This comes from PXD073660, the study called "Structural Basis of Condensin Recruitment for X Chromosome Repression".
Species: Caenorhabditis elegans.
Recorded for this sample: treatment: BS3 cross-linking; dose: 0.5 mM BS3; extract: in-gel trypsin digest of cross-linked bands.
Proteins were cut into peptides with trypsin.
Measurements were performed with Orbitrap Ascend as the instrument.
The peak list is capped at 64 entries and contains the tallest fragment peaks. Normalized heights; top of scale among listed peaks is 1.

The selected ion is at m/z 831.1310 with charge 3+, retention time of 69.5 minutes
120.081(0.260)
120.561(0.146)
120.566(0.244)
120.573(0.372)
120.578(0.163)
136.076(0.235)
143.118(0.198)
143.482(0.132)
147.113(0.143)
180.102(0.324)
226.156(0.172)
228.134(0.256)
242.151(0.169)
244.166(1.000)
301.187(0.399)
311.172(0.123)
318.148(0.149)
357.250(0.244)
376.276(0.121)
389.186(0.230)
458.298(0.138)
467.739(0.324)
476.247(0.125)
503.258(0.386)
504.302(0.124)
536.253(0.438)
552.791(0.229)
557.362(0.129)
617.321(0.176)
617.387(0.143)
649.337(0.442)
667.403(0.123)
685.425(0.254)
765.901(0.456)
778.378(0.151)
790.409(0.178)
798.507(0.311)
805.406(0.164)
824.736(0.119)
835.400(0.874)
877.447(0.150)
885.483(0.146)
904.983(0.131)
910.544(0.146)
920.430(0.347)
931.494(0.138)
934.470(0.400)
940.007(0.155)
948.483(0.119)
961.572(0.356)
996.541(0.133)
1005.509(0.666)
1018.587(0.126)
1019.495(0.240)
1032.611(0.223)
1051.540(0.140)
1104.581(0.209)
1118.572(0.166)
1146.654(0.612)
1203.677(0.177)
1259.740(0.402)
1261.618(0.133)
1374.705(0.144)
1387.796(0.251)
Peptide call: [Carbamidomethyl]-LM[Oxidation]AFIGEVAVQLNAYIQVTIPK
P(correct): 0.85
Could also be: something else, probability 0.15
PTMs: carbamidomethylation on the N-terminus and oxidation on M2
Calculated mass: 2490.3556 Da
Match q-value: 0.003
Taxon: Caenorhabditis elegans
Neutral mass: 2490.371 Da
Order not fixed by the main ion series: L1-M2, G6-E7
What each peak is:
y1 +K	147.113
y2 +P	244.166
y3 +I	357.250
y4 +T	458.298
y5 +V	557.362
y6 +Q	685.425
y7 +I	798.507
y8 +Y	961.572
y9 +A	1032.611
y10 +N	1146.654
y11 +L	1259.740
y12 +Q	1387.796
b2 +[Carbamidomethyl]-LM[Oxidation]	318.148
b3 +A	389.186
b4 +F	536.253
b5 +I	649.337
b7 +GE	835.400
b8 +V	934.470
b9 +A	1005.509
b10 +V	1104.581
y2-H2O	226.156
a1	143.118
int VQ	228.134
int QL	242.151
int AYIQ	476.247
Imm-F	120.081
Imm-Y	136.076